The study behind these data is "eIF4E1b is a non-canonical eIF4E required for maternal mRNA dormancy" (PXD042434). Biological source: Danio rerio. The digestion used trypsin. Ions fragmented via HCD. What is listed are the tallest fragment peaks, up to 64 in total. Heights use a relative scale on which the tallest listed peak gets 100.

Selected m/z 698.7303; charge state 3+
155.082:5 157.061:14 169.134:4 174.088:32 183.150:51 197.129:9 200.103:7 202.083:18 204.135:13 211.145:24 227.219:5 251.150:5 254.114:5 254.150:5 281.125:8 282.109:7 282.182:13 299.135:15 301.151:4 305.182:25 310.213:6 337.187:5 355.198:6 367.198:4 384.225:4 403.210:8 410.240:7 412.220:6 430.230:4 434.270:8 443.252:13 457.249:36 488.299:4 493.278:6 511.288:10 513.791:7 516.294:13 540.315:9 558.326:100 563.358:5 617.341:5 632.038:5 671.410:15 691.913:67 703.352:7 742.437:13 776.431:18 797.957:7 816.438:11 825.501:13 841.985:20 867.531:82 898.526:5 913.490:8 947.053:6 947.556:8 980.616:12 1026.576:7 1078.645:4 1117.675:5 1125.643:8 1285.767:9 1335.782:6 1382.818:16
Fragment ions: 204.135 [y2 +GK], 305.182 [y3 +T], 558.326 [y6 +PGV], 671.410 [y7 +I], 867.531 [y9 +PV], 434.270 [y9^2], 980.616 [y10 +L], 1117.675 [y11 +H], 1285.767 [y13 +PA], 1382.818 [y14 +P], 691.913 [y14^2], 742.437 [y15^2 +T], 841.985 [y17^2 +AQ], 898.526 [y18^2 +I], 947.053 [y19^2 +P], 202.083 [b2 +NS], 299.135 [b3 +P], 412.220 [b4 +I], 540.315 [y6-18], 797.957 [y16-17^2], 281.125 [b3-18], 282.109 [b3-17], 174.088 [a2], 384.225 [a4], 155.082 [int. PG], 169.134 [int. PV-28], 183.150 [int. PI-28], 197.129 [int. PV], 200.103 [int. AQ], 211.145 [int. PI], 251.150 [int. HL], 254.150 [int. PGV], 282.182 [int. PIA], 301.151 [int. AQT], 310.213 [int. LPV], 355.198 [int. PGVT], 367.198 [int. TPPA], 403.210 [int. PPAH], 410.240 [int. PIAQ], 511.288 [int. PIAQT], 516.294 [int. PPAHL], 563.358 [int. PVIPGV], 947.556 [y19^2 isotope]
Candidate: NSPIAQTPPAHLPVIPGVTGK
Conf.: 99%
Chemical formula: C95H156N26O27; Error: +2.7 ppm; Backbone bonds with an ion: 13 of 20; Organism: Danio rerio; Measured neutral mass: 2093.169 Da; Stretches of unproven order: N1-S2, A5-Q6, P9-A10, P13-V14, P16-V18, G20-K21